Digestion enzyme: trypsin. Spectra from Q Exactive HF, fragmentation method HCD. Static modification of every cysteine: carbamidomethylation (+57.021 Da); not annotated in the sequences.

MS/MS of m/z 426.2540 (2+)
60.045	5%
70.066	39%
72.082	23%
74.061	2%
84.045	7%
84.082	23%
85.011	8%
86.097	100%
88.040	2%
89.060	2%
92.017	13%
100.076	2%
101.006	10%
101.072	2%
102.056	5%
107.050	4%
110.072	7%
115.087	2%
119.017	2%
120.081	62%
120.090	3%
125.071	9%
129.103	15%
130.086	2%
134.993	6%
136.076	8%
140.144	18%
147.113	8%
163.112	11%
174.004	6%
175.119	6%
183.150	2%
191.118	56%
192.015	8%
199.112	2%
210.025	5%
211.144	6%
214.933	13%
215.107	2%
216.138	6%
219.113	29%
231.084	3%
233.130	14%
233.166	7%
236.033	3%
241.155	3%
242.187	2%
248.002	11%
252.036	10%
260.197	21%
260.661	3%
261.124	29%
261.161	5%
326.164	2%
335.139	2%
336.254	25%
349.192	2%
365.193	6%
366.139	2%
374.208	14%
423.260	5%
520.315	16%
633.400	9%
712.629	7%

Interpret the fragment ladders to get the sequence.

From precursor m/z 426.2540 and charge 2+, the neutral mass comes to 850.493 Da.

Stepping through the y ions from the C-terminus, beginning from water plus a proton (19.018):
y1 147.113: +128.095 = K
y2 260.197: +113.084 = L/I
y3 423.260: +163.063 = Y
y4 520.315: +97.055 = P
y5 633.400: +113.085 = L/I
Delta mass, final y ion to intact peptide (MH+): 218.10 = tentatively A + F, order unknown

The steps fix <218.10>LPYLK, where a mass stands for residues that they leave open. L stands for leucine or isoleucine, which have the same mass.

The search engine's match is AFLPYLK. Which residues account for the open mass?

- AF: calculated 218.106, observed 218.10
The whole peptide comes to 850.495 Da, against 850.493 measured.

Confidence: 0.90
Not ruled out: AFIPYLK (confidence 0.05)
Peak identities under the best match:
m/z 70.066: imm(P)
m/z 84.082: imm(K-NH3)
m/z 86.097: imm(L/I)
m/z 120.081: imm(F)
m/z 129.103: y_1-H2O
m/z 130.086: y_1-NH3
m/z 136.076: imm(Y)
m/z 147.113: y_1
m/z 183.150: LP-CO internal
m/z 191.118: a_2
m/z 211.144: LP internal
m/z 219.113: b_2
m/z 233.130: PY-CO internal
m/z 233.166: FL-CO internal
m/z 242.187: y_2-H2O
m/z 260.197: y_2
m/z 260.661: y_4(2+)
m/z 261.124: PY internal
m/z 261.161: FL internal
m/z 374.208: LPY internal
m/z 423.260: y_3
m/z 520.315: y_4
m/z 633.400: y_5